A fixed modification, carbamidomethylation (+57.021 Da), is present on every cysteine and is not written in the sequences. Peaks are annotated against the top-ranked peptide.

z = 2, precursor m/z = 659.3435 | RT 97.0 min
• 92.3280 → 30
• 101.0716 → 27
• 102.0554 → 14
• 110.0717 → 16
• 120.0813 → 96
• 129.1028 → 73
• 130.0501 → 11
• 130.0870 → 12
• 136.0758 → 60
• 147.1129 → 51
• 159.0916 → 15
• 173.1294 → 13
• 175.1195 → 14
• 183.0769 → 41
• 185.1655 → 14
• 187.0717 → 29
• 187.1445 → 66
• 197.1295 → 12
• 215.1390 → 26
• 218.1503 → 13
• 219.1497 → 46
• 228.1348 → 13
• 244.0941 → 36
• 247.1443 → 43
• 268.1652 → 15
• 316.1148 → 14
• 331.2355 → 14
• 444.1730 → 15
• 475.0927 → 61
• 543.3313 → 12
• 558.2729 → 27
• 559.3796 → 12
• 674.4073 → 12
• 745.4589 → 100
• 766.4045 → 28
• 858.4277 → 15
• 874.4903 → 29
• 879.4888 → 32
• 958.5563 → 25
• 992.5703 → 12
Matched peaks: 147.1129 [y1+ +K] | 218.1503 [y2+ +A] | 331.2355 [y3+ +L] | 745.4589 [y7+] | 130.0501 [b1+ +[Acetyl]-S] | 316.1148 [b3+ +AD] | 444.1730 [b4+ +Q] | 129.1028 [y1-H2O+] | 130.0870 [y1-NH3+] | 183.0769 [b2-H2O+] | 102.0554 [a1+] | 268.1652 [int. PVA] | 101.0716 [imm. Q] | 120.0813 [imm. F]
Match: [Acetyl]-SADQEPVAFLAK [0.99]
Theoretical neutral mass: 1316.6612 Da | Cleavages seen: 7 of 11 | Protein match: CCAAT/enhancer-binding protein zeta (Cebpz, P53569) | Observed mass: 1316.672 Da | Residues the ladder does not order: A2-D3, P6-F9

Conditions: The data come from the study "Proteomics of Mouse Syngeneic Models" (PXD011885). Taxon: Mus musculus. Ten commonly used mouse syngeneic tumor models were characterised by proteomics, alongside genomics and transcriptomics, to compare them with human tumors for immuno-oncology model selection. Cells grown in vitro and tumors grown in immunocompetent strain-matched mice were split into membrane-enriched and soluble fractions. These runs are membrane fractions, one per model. Sample details: strain: A20; tumor type: B cell lymphoma; extract: membrane-enriched fraction. The proteins were cleaved with trypsin. Fragmentation was carried out by HCD, with Q Exactive as the instrument.